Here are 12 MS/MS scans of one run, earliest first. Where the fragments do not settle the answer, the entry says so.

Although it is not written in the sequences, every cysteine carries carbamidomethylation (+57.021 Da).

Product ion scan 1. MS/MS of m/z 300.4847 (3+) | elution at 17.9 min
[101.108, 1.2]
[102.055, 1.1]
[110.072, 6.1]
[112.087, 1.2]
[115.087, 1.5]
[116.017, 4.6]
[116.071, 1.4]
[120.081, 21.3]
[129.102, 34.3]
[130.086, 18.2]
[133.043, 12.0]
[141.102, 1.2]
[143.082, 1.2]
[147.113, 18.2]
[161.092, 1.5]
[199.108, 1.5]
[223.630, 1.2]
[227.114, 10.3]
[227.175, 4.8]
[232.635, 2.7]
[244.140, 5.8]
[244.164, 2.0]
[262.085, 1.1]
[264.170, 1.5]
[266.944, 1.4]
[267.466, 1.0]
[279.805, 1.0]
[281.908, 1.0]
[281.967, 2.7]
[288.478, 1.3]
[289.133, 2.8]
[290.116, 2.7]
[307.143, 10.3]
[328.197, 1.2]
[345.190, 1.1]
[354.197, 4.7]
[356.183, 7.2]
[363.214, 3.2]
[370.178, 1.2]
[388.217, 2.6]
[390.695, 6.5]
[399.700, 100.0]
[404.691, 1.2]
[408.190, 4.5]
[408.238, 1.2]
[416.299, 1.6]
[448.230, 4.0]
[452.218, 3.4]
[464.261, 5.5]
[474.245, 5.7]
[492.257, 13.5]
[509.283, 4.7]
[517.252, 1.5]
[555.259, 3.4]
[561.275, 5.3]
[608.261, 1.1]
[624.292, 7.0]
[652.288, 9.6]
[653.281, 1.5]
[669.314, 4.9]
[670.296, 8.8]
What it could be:
  TSRFTCK (confidence 99%)
Matched intensity: 70%
Precursor neutral mass: 898.432 Da
Residues the ladder does not order: none
Fragment matches:
  101.108 immonium K
  112.087 immonium R-NH3
  120.081 immonium F
  129.102 y1-H2O
  130.086 y1-NH3
  133.043 immonium C(cam)
  147.113 y1
  161.092 a2
  244.140 internal SR
  262.085 internal TC
  289.133 y2-H2O
  290.116 y2-NH3
  307.143 y2
  345.190 b3
  356.183 y5++
  390.695 y6-H2O++
  399.700 y6++
  408.190 y3
  464.261 a4
  474.245 b4-H2O
  492.257 b4
  555.259 y4

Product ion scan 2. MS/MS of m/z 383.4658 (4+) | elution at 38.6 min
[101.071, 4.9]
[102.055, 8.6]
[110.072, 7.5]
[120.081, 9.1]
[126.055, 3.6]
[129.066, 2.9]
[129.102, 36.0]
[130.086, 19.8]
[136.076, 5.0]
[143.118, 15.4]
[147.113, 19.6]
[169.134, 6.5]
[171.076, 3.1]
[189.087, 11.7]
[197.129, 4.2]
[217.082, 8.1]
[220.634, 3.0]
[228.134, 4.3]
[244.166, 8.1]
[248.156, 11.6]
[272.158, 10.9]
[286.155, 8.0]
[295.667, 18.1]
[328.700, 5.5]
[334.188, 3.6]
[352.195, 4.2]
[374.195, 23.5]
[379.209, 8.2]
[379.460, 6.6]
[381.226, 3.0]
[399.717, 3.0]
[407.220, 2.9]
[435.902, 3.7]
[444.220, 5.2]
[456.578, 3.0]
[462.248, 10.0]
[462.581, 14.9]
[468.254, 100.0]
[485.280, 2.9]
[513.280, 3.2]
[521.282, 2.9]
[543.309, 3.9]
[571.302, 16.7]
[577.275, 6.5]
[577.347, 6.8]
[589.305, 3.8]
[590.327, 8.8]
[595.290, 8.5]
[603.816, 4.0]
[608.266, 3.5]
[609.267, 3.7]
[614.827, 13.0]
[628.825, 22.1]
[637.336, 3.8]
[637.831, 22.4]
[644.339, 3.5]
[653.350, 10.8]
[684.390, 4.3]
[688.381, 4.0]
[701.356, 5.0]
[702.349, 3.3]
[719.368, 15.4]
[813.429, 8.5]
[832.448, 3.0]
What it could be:
  KPVRSMIETRGEK (confidence 99%)
Matched intensity: 52%
Precursor neutral mass: 1529.834 Da
Residues the ladder does not order: R4-M6, T9-E12
Fragment matches:
  102.055 immonium E
  129.102 y1-H2O
  130.086 y1-NH3
  147.113 y1
  295.667 y5++
  379.209 p-NH3++++
  379.460 p-NH3++++ iso1
  435.902 y11+++
  444.220 internal ETRG
  462.248 b12+++
  462.581 b12+++ iso1
  468.254 y12+++
  513.280 b9-NH3++
  571.302 internal PVRSM
  590.327 y5
  603.816 y10++
  644.339 y11-H2O++
  653.350 y11++
  684.390 internal PVRSMI
  701.356 y6-H2O
  719.368 y6
  832.448 y7

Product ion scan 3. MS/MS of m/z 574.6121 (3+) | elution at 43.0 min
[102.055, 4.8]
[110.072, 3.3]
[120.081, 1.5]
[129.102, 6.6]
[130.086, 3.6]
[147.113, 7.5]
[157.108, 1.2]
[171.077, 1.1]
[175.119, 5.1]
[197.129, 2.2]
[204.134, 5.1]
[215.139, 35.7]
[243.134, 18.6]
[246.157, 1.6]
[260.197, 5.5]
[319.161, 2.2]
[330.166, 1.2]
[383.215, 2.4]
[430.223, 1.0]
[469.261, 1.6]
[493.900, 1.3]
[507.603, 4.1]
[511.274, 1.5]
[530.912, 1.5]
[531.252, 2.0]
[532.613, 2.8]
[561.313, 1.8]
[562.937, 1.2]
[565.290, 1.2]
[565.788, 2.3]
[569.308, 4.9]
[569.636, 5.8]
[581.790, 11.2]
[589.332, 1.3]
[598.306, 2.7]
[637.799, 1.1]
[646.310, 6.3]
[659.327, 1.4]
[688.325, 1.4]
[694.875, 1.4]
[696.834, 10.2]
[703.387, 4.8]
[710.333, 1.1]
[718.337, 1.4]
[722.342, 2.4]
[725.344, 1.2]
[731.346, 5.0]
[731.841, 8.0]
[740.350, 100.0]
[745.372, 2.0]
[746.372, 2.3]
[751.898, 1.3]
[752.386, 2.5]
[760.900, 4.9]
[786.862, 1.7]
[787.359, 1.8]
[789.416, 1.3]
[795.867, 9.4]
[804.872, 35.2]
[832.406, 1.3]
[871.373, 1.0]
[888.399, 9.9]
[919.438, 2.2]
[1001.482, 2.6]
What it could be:
  LESTESRSSFSQHAR (confidence 99%)
Matched intensity: 72%
Precursor neutral mass: 1720.814 Da
Residues the ladder does not order: S6-R7
Fragment matches:
  102.055 immonium E
  110.072 immonium H
  120.081 immonium F
  157.108 y1-H2O
  175.119 y1
  215.139 a2
  243.134 b2
  246.157 y2
  330.166 b3
  383.215 y3
  493.900 y13+++
  511.274 y4
  581.790 y10++
  598.306 y5
  637.799 y11-NH3++
  646.310 y11++
  688.325 y12-NH3++
  696.834 y12++
  731.346 y13-H2O++
  731.841 y13-NH3++
  740.350 y13++
  745.372 y6
  795.867 y14-H2O++
  804.872 y14++
  832.406 y7
  919.438 y8

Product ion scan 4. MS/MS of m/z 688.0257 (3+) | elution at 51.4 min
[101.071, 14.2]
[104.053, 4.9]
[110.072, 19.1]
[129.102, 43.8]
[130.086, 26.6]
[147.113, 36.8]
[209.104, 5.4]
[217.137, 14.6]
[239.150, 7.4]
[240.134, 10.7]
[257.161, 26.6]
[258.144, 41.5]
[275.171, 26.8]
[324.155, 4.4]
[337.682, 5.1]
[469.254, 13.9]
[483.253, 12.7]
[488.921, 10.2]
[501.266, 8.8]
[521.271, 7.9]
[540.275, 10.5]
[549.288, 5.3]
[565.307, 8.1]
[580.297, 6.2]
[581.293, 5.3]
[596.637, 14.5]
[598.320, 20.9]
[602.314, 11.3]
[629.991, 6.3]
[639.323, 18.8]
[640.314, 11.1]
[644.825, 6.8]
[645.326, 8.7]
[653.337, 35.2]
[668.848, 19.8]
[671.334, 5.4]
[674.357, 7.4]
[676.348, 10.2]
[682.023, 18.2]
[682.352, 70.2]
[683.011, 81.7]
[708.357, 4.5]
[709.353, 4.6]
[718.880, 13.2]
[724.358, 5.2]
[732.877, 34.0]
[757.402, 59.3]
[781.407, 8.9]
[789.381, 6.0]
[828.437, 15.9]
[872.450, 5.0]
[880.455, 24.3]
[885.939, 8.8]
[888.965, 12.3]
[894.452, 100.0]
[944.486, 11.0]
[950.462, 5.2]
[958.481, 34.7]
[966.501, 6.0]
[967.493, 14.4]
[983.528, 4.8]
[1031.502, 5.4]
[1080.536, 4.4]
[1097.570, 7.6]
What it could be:
  MLQRIDAHNTRQPPEQK (confidence 99%)
Matched intensity: 70%
Precursor neutral mass: 2061.055 Da
Residues the ladder does not order: M1-D6, T10-R11, P14-E15
Fragment matches:
  101.071 immonium Q
  104.053 immonium M
  110.072 immonium H
  129.102 y1-H2O
  130.086 y1-NH3
  147.113 y1
  209.104 internal AH
  217.137 a2
  257.161 y2-H2O
  258.144 y2-NH3
  275.171 y2
  324.155 internal PPE
  483.253 b8++
  501.266 y4
  540.275 b9++
  549.288 y9++
  581.293 y5-NH3
  598.320 y5
  644.825 y11-NH3++
  645.326 y11-NH3++ iso1
  653.337 y11++
  668.848 b11++
  682.023 p-H2O+++
  682.352 p-NH3+++
  709.353 y6-NH3
  724.358 b12-NH3++
  732.877 b12++
  757.402 b6
  781.407 b13++
  828.437 b7
  885.939 b15-NH3++
  894.452 b15++
  958.481 b16++
  966.501 y8-NH3
  983.528 y8
  1080.536 y9-NH3
  1097.570 y9

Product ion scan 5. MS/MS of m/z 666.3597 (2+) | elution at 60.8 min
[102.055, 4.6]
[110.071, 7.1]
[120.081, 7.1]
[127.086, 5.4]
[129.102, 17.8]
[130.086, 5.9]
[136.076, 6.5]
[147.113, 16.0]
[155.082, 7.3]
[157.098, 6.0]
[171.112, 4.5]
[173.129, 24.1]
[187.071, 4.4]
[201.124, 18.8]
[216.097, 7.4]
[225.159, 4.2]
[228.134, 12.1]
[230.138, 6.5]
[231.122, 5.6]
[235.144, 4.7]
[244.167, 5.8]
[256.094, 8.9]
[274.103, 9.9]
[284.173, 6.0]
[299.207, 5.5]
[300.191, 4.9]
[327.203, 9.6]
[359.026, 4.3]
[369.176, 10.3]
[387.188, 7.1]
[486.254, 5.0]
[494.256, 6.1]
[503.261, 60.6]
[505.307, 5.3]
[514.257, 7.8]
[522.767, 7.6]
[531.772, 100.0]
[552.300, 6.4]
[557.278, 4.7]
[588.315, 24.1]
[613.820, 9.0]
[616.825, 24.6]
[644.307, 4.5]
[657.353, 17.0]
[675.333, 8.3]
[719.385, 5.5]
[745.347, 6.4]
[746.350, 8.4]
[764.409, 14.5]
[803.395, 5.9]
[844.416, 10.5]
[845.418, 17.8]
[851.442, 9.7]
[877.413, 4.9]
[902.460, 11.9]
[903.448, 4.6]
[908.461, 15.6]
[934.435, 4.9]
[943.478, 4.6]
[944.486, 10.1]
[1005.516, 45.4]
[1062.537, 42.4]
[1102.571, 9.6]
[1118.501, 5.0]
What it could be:
  VGIGPGSVCTTRK (confidence 99%)
Matched intensity: 60%
Precursor neutral mass: 1330.705 Da
Residues the ladder does not order: V8-C9, T10-R12
Fragment matches:
  127.086 internal GP-CO
  129.102 a2
  130.086 y1-NH3
  147.113 y1
  155.082 internal GP
  157.098 b2
  171.112 internal GI
  228.134 internal GIG
  299.207 a4
  327.203 b4
  494.256 y9-H2O++
  503.261 y9++
  505.307 y4
  522.767 y10-H2O++
  531.772 y10++
  588.315 y11++
  616.825 y12++
  657.353 p-H2O++
  764.409 y6
  851.442 y7
  908.461 y8
  1005.516 y9
  1062.537 y10
Another precursor seems to contribute: VKTVVQLEGDNK, 2+, precursor 665.37. Ions: y6 675.333, y7 803.395, y8 902.460, y10 1102.571

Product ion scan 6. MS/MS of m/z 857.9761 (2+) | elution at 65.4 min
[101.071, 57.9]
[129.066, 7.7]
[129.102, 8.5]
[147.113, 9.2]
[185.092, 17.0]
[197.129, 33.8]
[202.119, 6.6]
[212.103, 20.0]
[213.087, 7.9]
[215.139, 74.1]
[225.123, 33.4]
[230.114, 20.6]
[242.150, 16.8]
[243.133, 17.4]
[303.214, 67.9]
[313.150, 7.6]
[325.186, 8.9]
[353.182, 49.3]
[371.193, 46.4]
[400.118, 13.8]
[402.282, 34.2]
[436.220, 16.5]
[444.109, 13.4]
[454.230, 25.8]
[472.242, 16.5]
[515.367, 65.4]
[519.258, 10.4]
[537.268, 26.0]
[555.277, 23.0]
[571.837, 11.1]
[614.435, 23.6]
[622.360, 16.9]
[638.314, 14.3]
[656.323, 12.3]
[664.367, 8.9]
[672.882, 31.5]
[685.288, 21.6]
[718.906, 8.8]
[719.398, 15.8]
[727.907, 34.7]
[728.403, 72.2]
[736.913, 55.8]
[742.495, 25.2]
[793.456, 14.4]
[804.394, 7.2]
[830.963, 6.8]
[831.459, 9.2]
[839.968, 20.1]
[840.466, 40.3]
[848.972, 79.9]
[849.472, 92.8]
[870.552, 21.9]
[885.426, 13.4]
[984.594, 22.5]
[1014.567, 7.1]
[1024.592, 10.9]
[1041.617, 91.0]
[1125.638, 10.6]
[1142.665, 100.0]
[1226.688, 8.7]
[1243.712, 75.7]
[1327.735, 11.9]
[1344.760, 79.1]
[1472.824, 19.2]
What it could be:
  EIQTTTGNQQVLVRK (confidence 99%)
Matched intensity: 82%
Precursor neutral mass: 1713.938 Da
Residues the ladder does not order: none
Fragment matches:
  101.071 immonium Q
  129.102 y1-H2O
  147.113 y1
  202.119 internal QT-CO
  212.103 internal QT-H2O
  215.139 a2
  225.123 b2-H2O
  230.114 internal QT
  242.150 internal IQ
  243.133 b2
  303.214 y2
  353.182 b3-H2O
  371.193 b3
  402.282 y3
  454.230 b4-H2O
  472.242 b4
  515.367 y4
  555.277 b5-H2O
  571.837 y10++
  614.435 y5
  622.360 y11++
  656.323 b6-H2O
  664.367 y12-NH3++
  672.882 y12++
  727.907 y13-H2O++
  728.403 y13-NH3++
  736.913 y13++
  742.495 y6
  793.456 y14++
  848.972 p-H2O++
  849.472 p-H2O++ iso1
  870.552 y7
  984.594 y8
  1024.592 y9-NH3
  1041.617 y9
  1125.638 y10-NH3
  1142.665 y10
  1226.688 y11-NH3
  1243.712 y11
  1327.735 y12-NH3
  1344.760 y12
  1472.824 y13

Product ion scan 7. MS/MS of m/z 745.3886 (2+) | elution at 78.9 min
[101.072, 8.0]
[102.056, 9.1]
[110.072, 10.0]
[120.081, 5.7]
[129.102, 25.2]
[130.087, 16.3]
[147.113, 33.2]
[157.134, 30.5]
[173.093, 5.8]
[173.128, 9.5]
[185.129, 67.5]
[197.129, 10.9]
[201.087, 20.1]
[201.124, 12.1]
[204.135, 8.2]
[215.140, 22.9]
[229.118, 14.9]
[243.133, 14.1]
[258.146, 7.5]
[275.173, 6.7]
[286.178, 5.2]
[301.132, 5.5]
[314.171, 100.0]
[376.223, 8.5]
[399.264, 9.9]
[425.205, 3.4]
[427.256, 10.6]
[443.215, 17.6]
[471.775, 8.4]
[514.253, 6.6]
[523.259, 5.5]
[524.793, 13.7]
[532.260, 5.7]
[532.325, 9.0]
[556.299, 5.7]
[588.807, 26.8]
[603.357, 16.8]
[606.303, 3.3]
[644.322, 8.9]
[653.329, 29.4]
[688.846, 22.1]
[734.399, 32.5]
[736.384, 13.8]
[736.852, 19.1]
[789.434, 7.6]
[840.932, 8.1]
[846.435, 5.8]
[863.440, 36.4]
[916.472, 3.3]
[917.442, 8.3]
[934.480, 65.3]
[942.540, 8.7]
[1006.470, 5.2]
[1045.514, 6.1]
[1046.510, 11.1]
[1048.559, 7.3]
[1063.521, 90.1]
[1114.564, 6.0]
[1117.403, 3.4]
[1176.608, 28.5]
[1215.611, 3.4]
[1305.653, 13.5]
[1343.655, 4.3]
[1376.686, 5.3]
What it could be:
  IAEIEAEMARTQK (confidence 99%)
Matched intensity: 82%
Precursor neutral mass: 1488.763 Da
Residues the ladder does not order: none
Fragment matches:
  101.072 immonium Q
  102.056 immonium E
  129.102 y1-H2O
  130.087 y1-NH3
  147.113 y1
  157.134 a2
  173.093 internal AE-CO
  185.129 b2
  201.087 internal AE
  215.140 internal EI-CO
  243.133 internal EI
  258.146 y2-NH3
  275.173 y2
  286.178 a3
  314.171 b3
  376.223 y3
  399.264 a4
  427.256 b4
  443.215 internal AEIE
  523.259 y9-H2O++
  532.260 y9++
  532.325 y4
  556.299 b5
  588.807 y10++
  603.357 y5
  644.322 y11-H2O++
  653.329 y11++
  688.846 y12++
  734.399 y6
  736.384 p-H2O++
  863.440 y7
  916.472 y8-H2O
  917.442 y8-NH3
  934.480 y8
  1045.514 y9-H2O
  1063.521 y9
  1114.564 b10
  1176.608 y10
  1215.611 b11
  1305.653 y11
  1343.655 b12
  1376.686 y12

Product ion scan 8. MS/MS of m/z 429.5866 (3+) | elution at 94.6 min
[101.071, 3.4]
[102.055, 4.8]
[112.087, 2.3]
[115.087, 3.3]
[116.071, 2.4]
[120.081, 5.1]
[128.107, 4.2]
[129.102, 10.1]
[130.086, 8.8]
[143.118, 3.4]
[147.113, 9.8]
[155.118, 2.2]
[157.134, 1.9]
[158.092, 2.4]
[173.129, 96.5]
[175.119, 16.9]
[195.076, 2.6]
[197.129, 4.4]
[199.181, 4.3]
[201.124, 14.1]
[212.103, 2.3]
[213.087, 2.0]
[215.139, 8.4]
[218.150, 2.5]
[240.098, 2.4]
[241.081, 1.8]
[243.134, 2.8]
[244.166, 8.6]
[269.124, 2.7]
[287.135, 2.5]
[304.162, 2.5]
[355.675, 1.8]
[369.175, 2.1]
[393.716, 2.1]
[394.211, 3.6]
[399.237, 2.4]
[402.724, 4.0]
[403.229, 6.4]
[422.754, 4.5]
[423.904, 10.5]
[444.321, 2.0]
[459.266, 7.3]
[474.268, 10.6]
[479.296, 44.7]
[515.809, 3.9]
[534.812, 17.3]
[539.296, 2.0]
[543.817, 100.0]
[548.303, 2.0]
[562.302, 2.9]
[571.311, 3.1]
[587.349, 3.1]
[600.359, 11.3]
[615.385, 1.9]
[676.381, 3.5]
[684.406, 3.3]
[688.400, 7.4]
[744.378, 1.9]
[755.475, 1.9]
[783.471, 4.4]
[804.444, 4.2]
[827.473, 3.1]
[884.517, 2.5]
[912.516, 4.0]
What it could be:
  SLEIRTLAVER (confidence 99%)
Matched intensity: 71%
Precursor neutral mass: 1285.738 Da
Residues the ladder does not order: none
Fragment matches:
  102.055 immonium E
  112.087 immonium R-NH3
  158.092 y1-NH3
  173.129 a2
  175.119 y1
  197.129 internal TL-H2O
  201.124 b2
  215.139 internal TL
  243.134 internal LE
  287.135 y2-NH3
  304.162 y2
  399.237 internal EIR
  403.229 y3
  422.754 y7++
  474.268 y4
  479.296 y8++
  534.812 y9-H2O++
  543.817 y9++
  548.303 b10-NH3++
  587.349 y5
  600.359 y10++
  688.400 y6
  827.473 y7-NH3
  884.517 b8

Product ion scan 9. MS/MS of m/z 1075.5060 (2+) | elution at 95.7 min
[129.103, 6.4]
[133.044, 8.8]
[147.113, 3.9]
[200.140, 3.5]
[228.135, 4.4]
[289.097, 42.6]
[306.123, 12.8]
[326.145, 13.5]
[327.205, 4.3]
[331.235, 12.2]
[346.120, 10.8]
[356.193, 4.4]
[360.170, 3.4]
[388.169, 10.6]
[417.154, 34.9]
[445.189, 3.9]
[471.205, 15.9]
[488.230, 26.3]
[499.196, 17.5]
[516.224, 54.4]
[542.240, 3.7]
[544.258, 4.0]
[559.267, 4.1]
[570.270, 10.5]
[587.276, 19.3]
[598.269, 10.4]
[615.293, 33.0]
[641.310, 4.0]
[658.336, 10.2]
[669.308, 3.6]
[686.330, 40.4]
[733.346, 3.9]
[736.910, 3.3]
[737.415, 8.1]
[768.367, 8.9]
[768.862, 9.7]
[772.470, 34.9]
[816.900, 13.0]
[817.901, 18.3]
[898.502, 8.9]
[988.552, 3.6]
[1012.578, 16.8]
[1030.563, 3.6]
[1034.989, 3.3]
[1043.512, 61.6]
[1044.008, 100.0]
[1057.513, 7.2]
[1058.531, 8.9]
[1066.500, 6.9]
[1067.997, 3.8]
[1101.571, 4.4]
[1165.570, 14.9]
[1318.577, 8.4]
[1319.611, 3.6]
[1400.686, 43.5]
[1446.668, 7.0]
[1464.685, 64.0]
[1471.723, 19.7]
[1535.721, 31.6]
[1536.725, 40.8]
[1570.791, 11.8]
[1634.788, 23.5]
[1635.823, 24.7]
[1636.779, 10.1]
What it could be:
  AGCQVVAPSDM(+15.99)MDGRVEAIK (confidence 45%)
  AGCQVVAPSDMM(+15.99)DGRVEAIK (confidence 40%)
Too few site-determining ions to place the modification firmly.
Precursor neutral mass: 2148.997 Da
Fragment matches (best match):
  129.103 y1-H2O
  133.044 immonium C(cam)
  147.113 y1
  200.140 internal QV-CO
  228.135 internal QV
  289.097 b3
  327.205 internal QVV
  331.235 y3
  346.120 internal GCQ
  388.169 internal CQV
  417.154 b4
  445.189 internal GCQV
  488.230 a5
  499.196 b5-NH3
  516.224 b5
  598.269 b6-NH3
  615.293 b6
  658.336 a7
  669.308 b7-NH3
  686.330 b7
  768.367 y14++
  772.470 y7
  817.901 y15++
  1043.512 p-CH4SO++
  1044.008 p-CH4SO++ iso1
  1066.500 p-H2O++
  1101.571 y10-CH4SO
  1165.570 y10
  1400.686 y13-CH4SO
  1446.668 y13-H2O
  1464.685 y13
  1471.723 y14-CH4SO
  1535.721 y14
  1536.725 y14 iso1
  1570.791 y15-CH4SO
  1634.788 y15

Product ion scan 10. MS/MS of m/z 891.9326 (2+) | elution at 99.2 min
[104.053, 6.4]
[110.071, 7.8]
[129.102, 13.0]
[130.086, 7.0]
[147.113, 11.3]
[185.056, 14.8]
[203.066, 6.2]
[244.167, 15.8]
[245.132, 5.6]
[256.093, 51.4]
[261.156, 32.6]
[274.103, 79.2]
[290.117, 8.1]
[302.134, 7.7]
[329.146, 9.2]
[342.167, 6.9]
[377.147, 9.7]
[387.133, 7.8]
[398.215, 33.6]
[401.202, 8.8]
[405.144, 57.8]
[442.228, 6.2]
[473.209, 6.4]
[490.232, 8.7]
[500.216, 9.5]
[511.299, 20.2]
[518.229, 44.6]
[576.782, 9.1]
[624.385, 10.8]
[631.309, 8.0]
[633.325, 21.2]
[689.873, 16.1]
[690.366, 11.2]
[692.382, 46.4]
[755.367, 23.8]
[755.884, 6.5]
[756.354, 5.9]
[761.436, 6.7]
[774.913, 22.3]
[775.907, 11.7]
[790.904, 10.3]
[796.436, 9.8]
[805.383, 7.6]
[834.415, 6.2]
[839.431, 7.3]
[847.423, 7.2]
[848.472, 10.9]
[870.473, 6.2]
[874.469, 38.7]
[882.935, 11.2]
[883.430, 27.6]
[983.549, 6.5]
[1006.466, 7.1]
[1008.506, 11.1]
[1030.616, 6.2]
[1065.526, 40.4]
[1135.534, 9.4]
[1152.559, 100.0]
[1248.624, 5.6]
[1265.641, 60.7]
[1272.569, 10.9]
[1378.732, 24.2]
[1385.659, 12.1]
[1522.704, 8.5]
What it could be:
  DSAMLLSGCSHLLHNK (confidence 99%)
Matched intensity: 75%
Precursor neutral mass: 1781.851 Da
Residues the ladder does not order: none
Fragment matches:
  104.053 immonium M
  110.071 immonium H
  129.102 y1-H2O
  130.086 y1-NH3
  147.113 y1
  185.056 b2-H2O
  203.066 b2
  245.132 internal ML
  256.093 b3-H2O
  261.156 y2
  274.103 b3
  290.117 internal SAM
  377.147 a4
  387.133 b4-H2O
  398.215 y3
  405.144 b4
  490.232 a5
  500.216 b5-H2O
  511.299 y4
  518.229 b5
  576.782 y10++
  624.385 y5
  631.309 b6
  633.325 y11++
  689.873 y12++
  761.436 y6
  790.904 y14++
  834.415 y15++
  848.472 y7
  882.935 p-H2O++
  883.430 p-NH3++
  1008.506 y8
  1065.526 y9
  1135.534 y10-NH3
  1152.559 y10
  1248.624 y11-NH3
  1265.641 y11
  1272.569 b12
  1378.732 y12
  1385.659 b13
  1522.704 b14

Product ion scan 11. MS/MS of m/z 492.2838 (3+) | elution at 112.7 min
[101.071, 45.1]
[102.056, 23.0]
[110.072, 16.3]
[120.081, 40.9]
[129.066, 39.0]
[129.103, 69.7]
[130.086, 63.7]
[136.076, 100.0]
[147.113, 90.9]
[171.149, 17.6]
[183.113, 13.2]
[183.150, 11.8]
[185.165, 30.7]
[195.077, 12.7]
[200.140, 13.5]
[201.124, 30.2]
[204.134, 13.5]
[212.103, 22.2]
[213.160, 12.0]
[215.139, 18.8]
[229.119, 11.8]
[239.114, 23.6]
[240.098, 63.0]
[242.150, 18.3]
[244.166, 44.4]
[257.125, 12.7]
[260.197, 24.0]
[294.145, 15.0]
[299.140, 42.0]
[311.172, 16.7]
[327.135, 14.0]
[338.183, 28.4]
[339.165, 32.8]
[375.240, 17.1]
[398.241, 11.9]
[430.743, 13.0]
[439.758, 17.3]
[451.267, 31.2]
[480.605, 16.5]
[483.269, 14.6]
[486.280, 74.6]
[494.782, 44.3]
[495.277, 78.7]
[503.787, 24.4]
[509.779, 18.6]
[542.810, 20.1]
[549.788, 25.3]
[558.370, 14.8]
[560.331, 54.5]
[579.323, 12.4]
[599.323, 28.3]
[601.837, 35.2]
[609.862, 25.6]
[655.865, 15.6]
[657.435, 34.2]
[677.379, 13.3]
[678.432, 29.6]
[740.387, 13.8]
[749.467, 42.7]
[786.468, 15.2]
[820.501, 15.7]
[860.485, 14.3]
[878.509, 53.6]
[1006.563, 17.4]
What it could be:
  QQVLQEAYRVLK (confidence 99%)
Matched intensity: 66%
Precursor neutral mass: 1473.830 Da
Residues the ladder does not order: Y8-V10
Fragment matches:
  101.071 a1
  102.056 immonium E
  129.103 y1-H2O
  130.086 y1-NH3
  136.076 immonium Y
  147.113 y1
  185.165 internal VL-CO
  213.160 internal VL
  239.114 b2-H2O
  240.098 b2-NH3
  242.150 internal LQ
  257.125 b2
  260.197 y2
  338.183 b3-H2O
  339.165 b3-NH3
  375.240 y6++
  439.758 y7++
  451.267 b4-H2O
  486.280 p-H2O+++
  494.782 y8-H2O++
  495.277 y8-NH3++
  503.787 y8++
  549.788 b9-H2O++
  560.331 y9++
  579.323 b5-H2O
  599.323 b10-H2O++
  609.862 y10++
  655.865 b11-H2O++
  678.432 y5
  749.467 y6
  878.509 y7
  1006.563 y8

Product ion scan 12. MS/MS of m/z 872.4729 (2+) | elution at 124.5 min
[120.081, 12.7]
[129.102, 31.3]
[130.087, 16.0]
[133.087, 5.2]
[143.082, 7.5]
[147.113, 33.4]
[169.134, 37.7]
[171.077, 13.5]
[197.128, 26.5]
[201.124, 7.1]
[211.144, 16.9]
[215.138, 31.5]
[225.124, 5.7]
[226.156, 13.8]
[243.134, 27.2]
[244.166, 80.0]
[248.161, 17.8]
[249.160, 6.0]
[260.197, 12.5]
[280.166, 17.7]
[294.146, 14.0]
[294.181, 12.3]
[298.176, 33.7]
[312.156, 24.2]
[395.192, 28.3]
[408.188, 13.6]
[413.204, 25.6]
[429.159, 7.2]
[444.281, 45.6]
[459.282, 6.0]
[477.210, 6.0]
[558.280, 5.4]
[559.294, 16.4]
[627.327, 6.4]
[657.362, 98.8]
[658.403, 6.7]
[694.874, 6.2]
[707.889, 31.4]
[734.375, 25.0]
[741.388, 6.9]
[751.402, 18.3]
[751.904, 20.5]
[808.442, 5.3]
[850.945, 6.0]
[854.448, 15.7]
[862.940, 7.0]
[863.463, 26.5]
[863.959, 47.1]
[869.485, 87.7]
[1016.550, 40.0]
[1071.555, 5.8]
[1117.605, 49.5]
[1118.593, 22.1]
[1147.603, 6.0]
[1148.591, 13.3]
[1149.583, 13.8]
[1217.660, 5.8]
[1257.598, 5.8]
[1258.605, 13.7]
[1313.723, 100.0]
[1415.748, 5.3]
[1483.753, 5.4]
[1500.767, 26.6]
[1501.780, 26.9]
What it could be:
  ELSTPVTFPDGRSLPK (confidence 90%)
Matched intensity: 76%
Precursor neutral mass: 1742.931 Da
Residues the ladder does not order: E1-L2, P5-V6, P9-R12, S13-L14
Fragment matches:
  120.081 immonium F
  129.102 y1-H2O
  130.087 y1-NH3
  147.113 y1
  169.134 internal PV-CO
  197.128 internal PV
  201.124 internal LS
  211.144 internal LP
  215.138 a2
  225.124 b2-H2O
  226.156 y2-H2O
  243.134 b2
  244.166 y2
  280.166 internal TPV-H2O
  298.176 internal TPV
  312.156 b3-H2O
  413.204 b4-H2O
  444.281 y4
  627.327 b6
  657.362 y12++
  707.889 y13++
  751.402 y14++
  751.904 y14++ iso1
  863.463 p-H2O++
  863.959 p-NH3++
  869.485 y8
  1016.550 y9
  1117.605 y10
  1313.723 y12
  1483.753 b14-NH3
  1500.767 b14
  1501.780 b14 iso1

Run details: Species: Homo sapiens. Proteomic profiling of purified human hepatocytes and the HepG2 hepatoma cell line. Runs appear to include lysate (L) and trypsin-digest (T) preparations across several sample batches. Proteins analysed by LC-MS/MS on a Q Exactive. Sample details: method: Q Exactive, LC-MS/MS. Enzymatic digestion was performed using trypsin. These are HCD spectra.